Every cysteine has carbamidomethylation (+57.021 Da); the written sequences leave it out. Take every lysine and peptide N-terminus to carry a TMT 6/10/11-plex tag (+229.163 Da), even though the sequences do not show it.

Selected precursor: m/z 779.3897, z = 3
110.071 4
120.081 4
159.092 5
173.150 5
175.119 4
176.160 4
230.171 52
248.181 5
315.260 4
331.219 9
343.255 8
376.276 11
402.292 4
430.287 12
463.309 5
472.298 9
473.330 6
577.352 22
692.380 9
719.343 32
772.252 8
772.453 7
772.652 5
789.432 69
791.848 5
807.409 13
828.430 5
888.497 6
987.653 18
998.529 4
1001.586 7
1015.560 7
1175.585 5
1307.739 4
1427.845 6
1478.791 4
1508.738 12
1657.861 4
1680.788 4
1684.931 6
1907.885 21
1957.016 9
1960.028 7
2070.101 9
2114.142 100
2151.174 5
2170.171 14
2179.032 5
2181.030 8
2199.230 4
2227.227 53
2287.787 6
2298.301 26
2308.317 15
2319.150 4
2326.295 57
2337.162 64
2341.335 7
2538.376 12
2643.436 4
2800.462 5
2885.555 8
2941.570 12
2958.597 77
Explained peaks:
| m/z | ion |
|---|---|
| 376.276 | y1 +K |
| 473.330 | y2 +P |
| 1015.560 | y6 |
| 1175.585 | y7 +C |
| 1508.738 | y9 +WF |
| 1680.788 | y11 +GD |
| 331.219 | b1 +T |
| 430.287 | b2 +V |
| 828.430 | b6 |
| 998.529 | y6-NH3 |
| 402.292 | a2 |
| 120.081 | immonium F |
| 159.092 | immonium W |
| 230.171 | intact tag |
Peptide call: TVPEGDWFCPECRPK
Probability correct: 90%
PTMs: only the fixed ones
Formula: C98[13C]8H160N24[15N]2O29S2
Error: -1.0 ppm
Matched intensity: 15%
Cleavages seen: 8 of 14
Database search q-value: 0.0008
Protein: Bromodomain adjacent to zinc finger domain protein 1A (BAZ1A, Q9NRL2)
Location: 1184-1198
Measured neutral mass: 2335.147 Da
Stretches of unproven order: P3-E4, G5-D6, W7-F8, P10-R13

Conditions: Origin (species): Homo sapiens. The sample: strain: iPSC line with NKX2-1 GFP and SFTPC tdTomato reporters; material: iPSC-derived alveolar epithelial type 2 cells; genotype: doxycycline-inducible KRAS G12D in AAVS1; extract: whole proteome; tmt mix: doxycycline vs vehicle. The protease used was trypsin. Instrument of acquisition: Q Exactive HF-X. Peaks come from MaxQuant's processed lists, in which most multiply charged fragments are given as 1+.